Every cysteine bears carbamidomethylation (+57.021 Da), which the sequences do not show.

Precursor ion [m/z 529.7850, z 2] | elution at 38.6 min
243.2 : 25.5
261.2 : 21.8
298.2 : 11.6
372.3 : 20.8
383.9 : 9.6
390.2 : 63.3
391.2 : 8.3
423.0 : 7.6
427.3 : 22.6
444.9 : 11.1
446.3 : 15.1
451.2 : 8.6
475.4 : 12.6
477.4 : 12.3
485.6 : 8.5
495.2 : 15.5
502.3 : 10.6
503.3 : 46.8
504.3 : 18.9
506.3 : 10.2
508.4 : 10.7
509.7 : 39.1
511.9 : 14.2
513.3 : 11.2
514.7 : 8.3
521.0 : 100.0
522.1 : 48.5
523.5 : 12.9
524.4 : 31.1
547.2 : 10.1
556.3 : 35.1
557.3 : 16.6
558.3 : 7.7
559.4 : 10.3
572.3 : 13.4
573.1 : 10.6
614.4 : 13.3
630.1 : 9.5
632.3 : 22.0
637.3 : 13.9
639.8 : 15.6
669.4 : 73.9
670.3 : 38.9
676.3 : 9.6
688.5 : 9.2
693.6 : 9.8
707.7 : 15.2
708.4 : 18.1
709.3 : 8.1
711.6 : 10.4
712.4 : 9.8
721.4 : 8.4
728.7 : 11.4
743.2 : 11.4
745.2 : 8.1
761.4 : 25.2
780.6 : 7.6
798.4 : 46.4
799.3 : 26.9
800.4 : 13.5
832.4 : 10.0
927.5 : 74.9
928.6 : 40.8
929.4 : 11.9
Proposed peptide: ALIEELEEL
Certainty: 0.50
Competing matches: ALLEELEEL (confidence 0.50)
I/L variants: identical fragment masses.
Precursor neutral mass: 1057.555 Da
Explained peaks for the leading candidate: 261.2 y2 +EL | 390.2 y3 +E | 503.3 y4 +L | 632.3 y5 +E | 761.4 y6 +E | 298.2 b3 +ALI | 427.3 b4 +E | 556.3 b5 +E | 669.4 b6 +L | 798.4 b7 +E | 927.5 b8 +E | 243.2 y2-18 | 521.0 prec-18^2 | 391.2 y3 isotope | 504.3 y4 isotope | 557.3 b5 isotope | 670.3 b6 isotope | 799.3 b7 isotope | 928.6 b8 isotope

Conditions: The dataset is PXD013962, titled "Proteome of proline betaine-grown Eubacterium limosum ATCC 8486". Sample organism: Eubacterium limosum. Sample conditions: strain: ATCC 8486; material: cells; medium: defined medium with 50 mM proline betaine; treatment: growth substrate proline betaine. The sample was digested using trypsin. These spectra were measured on Orbitrap Fusion. Fragment m/z values are accurate only to about 0.5.